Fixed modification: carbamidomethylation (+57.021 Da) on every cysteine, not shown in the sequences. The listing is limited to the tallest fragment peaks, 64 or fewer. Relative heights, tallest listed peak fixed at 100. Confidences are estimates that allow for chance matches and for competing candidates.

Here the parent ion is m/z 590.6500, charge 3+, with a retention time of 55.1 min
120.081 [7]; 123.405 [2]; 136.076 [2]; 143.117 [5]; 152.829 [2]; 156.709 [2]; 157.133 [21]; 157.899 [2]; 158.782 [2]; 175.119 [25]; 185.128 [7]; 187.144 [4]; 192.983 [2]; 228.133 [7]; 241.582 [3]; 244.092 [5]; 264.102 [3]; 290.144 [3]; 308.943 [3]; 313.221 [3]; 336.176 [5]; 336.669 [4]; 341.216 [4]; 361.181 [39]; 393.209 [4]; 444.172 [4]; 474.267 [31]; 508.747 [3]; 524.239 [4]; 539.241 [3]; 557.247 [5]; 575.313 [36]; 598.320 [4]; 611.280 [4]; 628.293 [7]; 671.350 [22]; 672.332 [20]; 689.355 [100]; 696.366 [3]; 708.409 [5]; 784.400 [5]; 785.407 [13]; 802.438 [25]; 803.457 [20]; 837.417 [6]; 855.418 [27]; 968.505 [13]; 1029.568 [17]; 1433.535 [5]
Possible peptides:
- ALDQEALGGLLNTLADR	99%
Modified residues: none; Calculated mass: 1768.9319 Da; Taxon: Homo sapiens; Measured neutral mass: 1768.928 Da; Stretches of unproven order: A1-L2, D3-E5
What each peak is: {"689.36": "y6", "361.18": "y3", "575.31": "y5", "474.27": "y4", "855.42": "b9", "802.44": "y7", "175.12": "y1", "671.35": "y6-H2O", "157.13": "a2", "672.33": "y6-NH3", "1029.57": "y10", "968.51": "b10", "785.41": "y7-NH3", "228.13": "LN internal", "628.29": "b6", "185.13": "b2", "837.42": "b9-H2O", "336.18": "y6-H2O++", "557.25": "b5", "244.09": "DQ internal", "784.40": "y15-H2O++", "393.21": "y7-NH3++", "341.22": "LLN internal", "336.67": "y6-NH3++", "444.17": "DQEA internal", "539.24": "b5-H2O", "290.14": "y2"}

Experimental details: The material is from Homo sapiens. Fragmentation method: HCD.